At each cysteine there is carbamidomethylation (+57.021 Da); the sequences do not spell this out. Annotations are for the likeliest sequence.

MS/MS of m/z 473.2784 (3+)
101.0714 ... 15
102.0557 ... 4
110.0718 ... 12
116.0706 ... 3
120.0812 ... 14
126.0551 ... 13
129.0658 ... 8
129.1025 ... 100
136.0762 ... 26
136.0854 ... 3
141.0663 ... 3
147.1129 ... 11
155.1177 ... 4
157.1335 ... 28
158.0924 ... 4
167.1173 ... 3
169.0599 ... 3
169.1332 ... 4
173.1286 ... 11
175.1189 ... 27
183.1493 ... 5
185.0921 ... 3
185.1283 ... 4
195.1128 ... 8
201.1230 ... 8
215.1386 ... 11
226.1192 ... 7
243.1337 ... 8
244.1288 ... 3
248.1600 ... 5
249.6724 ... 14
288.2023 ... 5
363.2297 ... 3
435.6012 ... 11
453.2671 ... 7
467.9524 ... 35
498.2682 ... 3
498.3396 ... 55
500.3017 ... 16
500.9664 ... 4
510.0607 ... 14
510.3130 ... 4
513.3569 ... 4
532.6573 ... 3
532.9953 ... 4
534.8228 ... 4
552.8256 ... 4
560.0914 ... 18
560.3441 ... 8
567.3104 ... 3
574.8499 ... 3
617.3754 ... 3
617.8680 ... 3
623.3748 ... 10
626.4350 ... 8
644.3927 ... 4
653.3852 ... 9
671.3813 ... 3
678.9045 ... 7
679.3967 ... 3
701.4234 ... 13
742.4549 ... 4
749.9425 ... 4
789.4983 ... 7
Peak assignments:
  175.1189 y1 +R
  288.2023 y2 +L
  498.3396 y4 +PI
  249.6724 y4^2+
  626.4350 y5 +K
  789.4983 y6 +Y
  552.8256 y9^2+ +DSL
  169.0599 b2-17
  158.0924 a2
  136.0762 Imm-Y
Proposed peptide: ANKDSLYKPILR (confidence 99%)
Modifications: none
Intensity explained: 23%
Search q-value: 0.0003
Protein: Ribosome biogenesis protein BMS1 homolog (BMS1, Q14692)
Position in protein: 1145-1156
Order not fixed by the main ion series: A1-K3, D4-L6, P9-I10

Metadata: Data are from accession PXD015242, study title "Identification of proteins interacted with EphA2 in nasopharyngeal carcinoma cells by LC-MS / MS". The sample was taken from Homo sapiens. Recorded for this sample: strain: 5-8F nasopharyngeal carcinoma cell line; material: cell lysate; health: nasopharyngeal carcinoma; extract: anti-EphA2 co-immunoprecipitate, SDS-PAGE in-gel tryptic digest. Protease for the digest: trypsin. The instrument in this experiment was Q Exactive; ions were fragmented by HCD.